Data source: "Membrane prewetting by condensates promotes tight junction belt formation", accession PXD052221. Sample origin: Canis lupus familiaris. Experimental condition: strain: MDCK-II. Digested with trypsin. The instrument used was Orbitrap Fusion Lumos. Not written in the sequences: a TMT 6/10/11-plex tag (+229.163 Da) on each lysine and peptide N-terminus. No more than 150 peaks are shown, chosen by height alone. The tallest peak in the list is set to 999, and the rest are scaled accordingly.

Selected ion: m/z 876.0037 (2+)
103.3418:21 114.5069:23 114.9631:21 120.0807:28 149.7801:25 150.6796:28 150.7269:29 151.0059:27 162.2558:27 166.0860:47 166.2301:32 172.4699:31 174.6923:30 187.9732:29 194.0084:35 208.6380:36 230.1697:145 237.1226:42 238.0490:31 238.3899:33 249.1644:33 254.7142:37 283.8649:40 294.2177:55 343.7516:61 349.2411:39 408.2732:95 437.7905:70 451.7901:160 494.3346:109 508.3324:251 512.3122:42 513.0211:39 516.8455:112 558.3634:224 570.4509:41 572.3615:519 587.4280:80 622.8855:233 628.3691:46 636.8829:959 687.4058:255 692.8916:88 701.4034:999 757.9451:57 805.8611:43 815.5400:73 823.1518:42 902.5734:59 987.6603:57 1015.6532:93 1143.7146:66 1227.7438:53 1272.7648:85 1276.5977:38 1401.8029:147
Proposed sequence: KVESLQEEIAF
Match probability: 0.99
Modified residues: only the fixed ones
Calculated monoisotopic mass: 1749.9918 Da
Explained intensity: 63%
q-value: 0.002
Order not shown by the fragments: V2-E3
Fragment ions: {"166.0860": "y1", "237.1226": "y2", "587.4280": "b1", "815.5400": "b3", "902.5734": "b4", "1015.6532": "b5", "508.3324": "b5^2", "1143.7146": "b6", "572.3615": "b6^2", "1272.7648": "b7", "636.8829": "b7^2", "1401.8029": "b8", "701.4034": "b8^2", "757.9451": "b9^2", "628.3691": "b7-NH3^2", "692.8916": "b8-NH3^2", "987.6603": "a5", "120.0807": "imm. F", "230.1697": "intact tag"}